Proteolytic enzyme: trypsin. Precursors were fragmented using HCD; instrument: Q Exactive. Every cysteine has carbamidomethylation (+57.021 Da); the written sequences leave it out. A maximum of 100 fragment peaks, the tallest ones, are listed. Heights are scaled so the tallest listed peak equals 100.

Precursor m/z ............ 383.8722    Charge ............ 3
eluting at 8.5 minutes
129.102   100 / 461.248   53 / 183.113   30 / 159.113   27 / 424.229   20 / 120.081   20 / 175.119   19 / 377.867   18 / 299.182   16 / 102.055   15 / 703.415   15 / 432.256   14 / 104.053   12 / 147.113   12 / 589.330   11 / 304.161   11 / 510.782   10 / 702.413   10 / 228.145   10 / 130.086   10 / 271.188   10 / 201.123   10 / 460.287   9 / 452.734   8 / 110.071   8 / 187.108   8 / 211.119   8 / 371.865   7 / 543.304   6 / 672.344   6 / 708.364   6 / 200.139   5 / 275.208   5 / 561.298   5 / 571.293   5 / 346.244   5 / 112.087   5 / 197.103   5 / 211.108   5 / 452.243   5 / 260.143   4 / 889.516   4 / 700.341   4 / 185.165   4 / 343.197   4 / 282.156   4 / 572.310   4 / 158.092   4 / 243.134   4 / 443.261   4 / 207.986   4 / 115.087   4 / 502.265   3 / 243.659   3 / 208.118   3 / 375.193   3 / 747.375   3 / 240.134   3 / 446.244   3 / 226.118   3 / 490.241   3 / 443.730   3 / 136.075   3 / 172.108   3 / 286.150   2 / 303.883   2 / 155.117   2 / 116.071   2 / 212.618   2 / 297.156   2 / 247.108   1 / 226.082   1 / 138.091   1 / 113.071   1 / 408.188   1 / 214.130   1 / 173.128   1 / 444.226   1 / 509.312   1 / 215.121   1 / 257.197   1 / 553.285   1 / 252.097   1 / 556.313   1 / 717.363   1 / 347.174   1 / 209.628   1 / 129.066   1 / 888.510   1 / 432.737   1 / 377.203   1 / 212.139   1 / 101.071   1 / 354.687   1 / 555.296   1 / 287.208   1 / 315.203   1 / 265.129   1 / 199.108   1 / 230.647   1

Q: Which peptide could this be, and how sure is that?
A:
1. EVGRFEKER [firm, 99%]

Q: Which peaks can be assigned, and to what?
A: 102.055 (a1); 112.087 (imm(R-NH3)); 120.081 (imm(F)); 158.092 (y1-NH3); 175.119 (y1); 201.123 (a2); 208.118 (y3-NH3^2+); 211.108 (b2-H2O); 212.618 (b4-H2O^2+); 286.150 (y2-H2O); 304.161 (y2); 354.687 (y5^2+); 377.867 (p-H2O^3+); 424.229 (b4-H2O); 432.256 (y3); 432.737 (y6^2+); 452.243 (y7-H2O^2+); 452.734 (y7-NH3^2+); 461.248 (y7^2+); 490.241 (int(GRFE)); 502.265 (y8-NH3^2+); 510.782 (y8^2+); 561.298 (y4); 571.293 (b5-H2O); 700.341 (b6-H2O); 708.364 (y5)

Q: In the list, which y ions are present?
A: y1, y2, y3, y4, y5, y6, y7 and y8.